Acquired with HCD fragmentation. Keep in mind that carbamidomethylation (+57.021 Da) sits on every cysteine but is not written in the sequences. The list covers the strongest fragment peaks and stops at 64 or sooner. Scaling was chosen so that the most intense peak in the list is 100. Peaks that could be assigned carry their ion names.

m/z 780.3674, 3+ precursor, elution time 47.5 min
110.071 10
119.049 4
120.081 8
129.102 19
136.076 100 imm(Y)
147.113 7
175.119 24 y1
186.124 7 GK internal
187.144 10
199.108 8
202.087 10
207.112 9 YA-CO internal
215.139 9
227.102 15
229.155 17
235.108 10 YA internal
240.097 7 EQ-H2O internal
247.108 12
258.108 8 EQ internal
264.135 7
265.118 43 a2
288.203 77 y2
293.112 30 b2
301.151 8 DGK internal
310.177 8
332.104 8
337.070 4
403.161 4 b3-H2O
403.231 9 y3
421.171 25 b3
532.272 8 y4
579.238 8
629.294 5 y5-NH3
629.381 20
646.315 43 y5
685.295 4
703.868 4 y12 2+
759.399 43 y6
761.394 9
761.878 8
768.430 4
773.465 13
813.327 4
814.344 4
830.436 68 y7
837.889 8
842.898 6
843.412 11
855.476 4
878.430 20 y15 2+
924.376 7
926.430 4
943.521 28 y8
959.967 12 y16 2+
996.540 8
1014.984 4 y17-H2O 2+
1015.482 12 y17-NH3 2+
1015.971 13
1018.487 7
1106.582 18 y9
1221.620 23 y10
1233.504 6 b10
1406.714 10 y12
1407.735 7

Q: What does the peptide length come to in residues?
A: Residue count: 19.

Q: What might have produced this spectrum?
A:
- YEQYAYDGKDYLALNEDLR 0.99

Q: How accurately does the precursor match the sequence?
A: Calculation gives m/z 780.3657, hence an error of +2.1 ppm.

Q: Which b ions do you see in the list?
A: b2, b3 and b10.